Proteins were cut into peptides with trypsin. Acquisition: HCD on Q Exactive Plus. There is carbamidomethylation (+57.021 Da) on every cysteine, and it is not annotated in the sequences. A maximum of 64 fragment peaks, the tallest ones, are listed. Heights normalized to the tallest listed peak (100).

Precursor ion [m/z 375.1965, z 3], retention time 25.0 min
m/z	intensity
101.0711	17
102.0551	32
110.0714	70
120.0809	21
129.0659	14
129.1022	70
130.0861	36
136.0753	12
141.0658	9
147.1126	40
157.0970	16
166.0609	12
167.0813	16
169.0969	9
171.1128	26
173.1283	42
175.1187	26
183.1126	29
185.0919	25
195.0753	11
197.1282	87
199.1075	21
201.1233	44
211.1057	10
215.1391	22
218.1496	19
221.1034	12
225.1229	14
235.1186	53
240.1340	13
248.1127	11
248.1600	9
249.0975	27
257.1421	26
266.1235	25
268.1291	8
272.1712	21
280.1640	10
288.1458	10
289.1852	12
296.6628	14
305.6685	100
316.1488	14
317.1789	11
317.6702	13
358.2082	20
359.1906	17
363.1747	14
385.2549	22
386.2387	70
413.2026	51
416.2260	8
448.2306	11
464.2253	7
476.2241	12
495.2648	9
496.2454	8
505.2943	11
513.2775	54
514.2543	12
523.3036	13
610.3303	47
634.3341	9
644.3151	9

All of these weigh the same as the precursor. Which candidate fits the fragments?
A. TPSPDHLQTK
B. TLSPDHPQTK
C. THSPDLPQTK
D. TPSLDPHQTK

D, which is TPSLDPHQTK. Per candidate, the matched b and y ions number 3 for A, 6 for B, 2 for C and 8 for D.

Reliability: confident, 99%
Peak labels: immonium Q at 101.0711, immonium H at 110.0714, y1-H2O at 129.1022, y1-NH3 at 130.0861, y1 at 147.1126, a2 at 171.1128, b2 at 199.1075, y2 at 248.1600, y4++ at 257.1421, b3-H2O at 268.1291, y5-H2O++ at 296.6628, y5++ at 305.6685, int. SLD at 316.1488, y3-H2O at 358.2082, y3-NH3 at 359.1906, int. PHQ at 363.1747, int. PSLD at 413.2026, int. PHQT at 464.2253, y4-H2O at 495.2648, y4 at 513.2775, b5 at 514.2543, y5 at 610.3303